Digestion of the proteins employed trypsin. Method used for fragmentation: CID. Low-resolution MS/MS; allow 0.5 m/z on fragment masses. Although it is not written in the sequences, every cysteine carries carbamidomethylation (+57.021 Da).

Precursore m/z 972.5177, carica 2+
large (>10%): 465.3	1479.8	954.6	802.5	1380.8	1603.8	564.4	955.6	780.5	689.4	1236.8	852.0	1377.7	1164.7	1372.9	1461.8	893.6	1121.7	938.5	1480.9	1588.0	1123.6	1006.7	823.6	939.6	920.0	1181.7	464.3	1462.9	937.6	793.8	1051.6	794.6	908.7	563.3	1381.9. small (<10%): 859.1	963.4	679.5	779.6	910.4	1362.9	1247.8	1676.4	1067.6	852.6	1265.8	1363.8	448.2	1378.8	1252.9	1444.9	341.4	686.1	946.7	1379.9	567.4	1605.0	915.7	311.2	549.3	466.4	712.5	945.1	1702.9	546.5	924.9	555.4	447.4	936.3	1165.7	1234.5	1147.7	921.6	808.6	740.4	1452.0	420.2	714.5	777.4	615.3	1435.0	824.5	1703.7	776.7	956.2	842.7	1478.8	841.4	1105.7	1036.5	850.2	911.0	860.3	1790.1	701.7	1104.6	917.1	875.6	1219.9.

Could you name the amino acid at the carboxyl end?
Lysine [K].

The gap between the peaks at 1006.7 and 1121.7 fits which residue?
The two peaks differ by 115.0; this matches aspartate (D), residue mass 115.0.

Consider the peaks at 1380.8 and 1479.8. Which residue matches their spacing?
A residue mass of 99.1, that of valine (V), matches the observed gap of 99.0.

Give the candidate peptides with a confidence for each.
1. NLESQK(+8)DDLITDVPVNK(+8) - firm

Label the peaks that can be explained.
mz,ion
465.3,y4
466.4,y4+i
546.5,y5-H2O
555.4,b5-NH3
564.4,y5
679.5,y6
780.5,y7
823.6,b7
824.5,b7+i
859.1,y15²⁺
875.6,y8-H2O
893.6,y8
915.7,y16²⁺
921.6,b8-NH3
938.5,b8
939.6,b8+i
1006.7,y9
1051.6,b9
1121.7,y10
1147.7,b10-NH3
1164.7,b10
1165.7,b10+i
1236.8,y11
1247.8,b11-H2O
1265.8,b11
1362.9,b12-H2O
1372.9,y12
1380.8,b12
1381.9,b12+i
1461.8,b13-H2O
1462.9,b13-H2O+i
1479.8,b13
1480.9,b13+i
1588.0,y14
1790.1,b16

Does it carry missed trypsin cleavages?
Missed sites: 0.

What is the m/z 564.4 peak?
m/z 564.4 is assigned as y5, that is, the last 5 residues (VPVNK), charge 1+.

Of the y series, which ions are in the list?
y4, y5, y6, y7, y8, y9, y10, y11, y12, y14, y15 and y16.